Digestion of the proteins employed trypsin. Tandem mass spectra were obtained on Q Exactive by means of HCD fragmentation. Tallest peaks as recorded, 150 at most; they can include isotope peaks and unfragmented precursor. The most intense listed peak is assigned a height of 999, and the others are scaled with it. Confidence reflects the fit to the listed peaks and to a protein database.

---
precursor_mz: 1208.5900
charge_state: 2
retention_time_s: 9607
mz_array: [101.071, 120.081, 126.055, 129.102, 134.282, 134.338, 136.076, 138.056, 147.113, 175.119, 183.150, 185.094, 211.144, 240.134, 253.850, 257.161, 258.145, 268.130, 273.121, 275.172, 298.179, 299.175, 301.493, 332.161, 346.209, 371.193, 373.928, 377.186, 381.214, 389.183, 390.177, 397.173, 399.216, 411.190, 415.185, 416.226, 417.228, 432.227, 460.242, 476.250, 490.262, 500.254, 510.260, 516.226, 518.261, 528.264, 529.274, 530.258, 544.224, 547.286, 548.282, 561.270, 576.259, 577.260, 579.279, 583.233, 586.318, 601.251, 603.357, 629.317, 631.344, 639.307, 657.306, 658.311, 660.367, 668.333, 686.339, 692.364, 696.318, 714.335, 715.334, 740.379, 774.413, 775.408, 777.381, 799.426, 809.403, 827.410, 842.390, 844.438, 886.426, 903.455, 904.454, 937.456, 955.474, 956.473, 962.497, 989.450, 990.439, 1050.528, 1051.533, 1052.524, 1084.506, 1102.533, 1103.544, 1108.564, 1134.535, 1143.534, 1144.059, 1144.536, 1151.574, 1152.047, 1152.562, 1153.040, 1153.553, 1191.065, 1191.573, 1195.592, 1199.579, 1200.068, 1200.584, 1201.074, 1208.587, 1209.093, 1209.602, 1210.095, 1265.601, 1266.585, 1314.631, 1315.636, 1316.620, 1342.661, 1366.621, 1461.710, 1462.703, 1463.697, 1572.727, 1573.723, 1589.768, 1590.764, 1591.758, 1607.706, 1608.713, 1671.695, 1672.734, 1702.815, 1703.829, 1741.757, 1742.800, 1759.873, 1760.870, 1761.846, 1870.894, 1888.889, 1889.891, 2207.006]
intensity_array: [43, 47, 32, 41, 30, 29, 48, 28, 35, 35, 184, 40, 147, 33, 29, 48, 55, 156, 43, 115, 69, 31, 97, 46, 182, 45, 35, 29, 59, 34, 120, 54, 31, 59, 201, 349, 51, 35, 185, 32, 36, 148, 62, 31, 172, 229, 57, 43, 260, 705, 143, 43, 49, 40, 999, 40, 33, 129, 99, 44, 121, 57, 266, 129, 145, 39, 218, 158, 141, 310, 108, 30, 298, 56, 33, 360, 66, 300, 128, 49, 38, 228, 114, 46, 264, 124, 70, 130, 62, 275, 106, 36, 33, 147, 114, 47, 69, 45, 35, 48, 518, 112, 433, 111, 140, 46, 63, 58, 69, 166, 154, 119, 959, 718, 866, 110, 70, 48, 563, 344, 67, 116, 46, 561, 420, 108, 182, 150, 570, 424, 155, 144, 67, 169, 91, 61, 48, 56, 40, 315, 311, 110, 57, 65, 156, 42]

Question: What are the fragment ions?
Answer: 101.071 Imm-Q, 120.081 Imm-F, 129.102 y1-H2O, 136.076 Imm-Y, 147.113 y1, 183.150 a2, 185.094 int PS, 211.144 b2, 257.161 y2-H2O, 258.145 y2-NH3, 273.121 int SNA, 275.172 y2, 298.179 b3, 346.209 y3, 381.214 b4-H2O, 399.216 b4, 415.185 int PSTE, 460.242 y4, 510.260 b5-H2O, 528.264 b5, 529.274 y5-H2O, 530.258 y5-NH3, 544.224 int PSTEE, 547.286 y5, 601.251 int PSTEEG, 629.317 a6, 639.307 b6-H2O, 657.306 b6, 658.311 b6 M+1, 660.367 y6, 686.339 a7, 696.318 b7-H2O, 714.335 b7, 715.334 b7 M+1, 774.413 y7, 799.426 a8, 809.403 b8-H2O, 827.410 b8, 886.426 y8-NH3, 903.455 y8, 904.454 y8 M+1, 937.456 b9-H2O, 955.474 b9, 956.473 b9 M+1, 1050.528 y9, 1051.533 y9 M+1, 1102.533 b10, 1103.544 b10 M+1, 1134.535 y10-NH3, 1143.534 y20-NH3²⁺, 1151.574 y10, 1152.047 y20²⁺, 1199.579 precursor-H2O²⁺, 1200.068 precursor-NH3²⁺, 1208.587 precursor²⁺, 1209.093 precursor²⁺ M+1, 1209.602 precursor²⁺ M+2, 1210.095 precursor²⁺ M+3, 1265.601 b11, 1314.631 y11, 1315.636 y11 M+1, 1461.710 y12, 1462.703 y12 M+1, 1463.697 y12 M+2, 1572.727 y13-NH3, 1573.723 y13-NH3 M+1, 1589.768 y13, 1590.764 y13 M+1, 1591.758 y13 M+2, 1702.815 y14, 1703.829 y14 M+1, 1759.873 y15, 1760.870 y15 M+1, 1870.894 y16-H2O, 1888.889 y16

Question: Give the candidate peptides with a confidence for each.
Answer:
* LPSTEEGIQFYTFENISNAQK | confident, 99%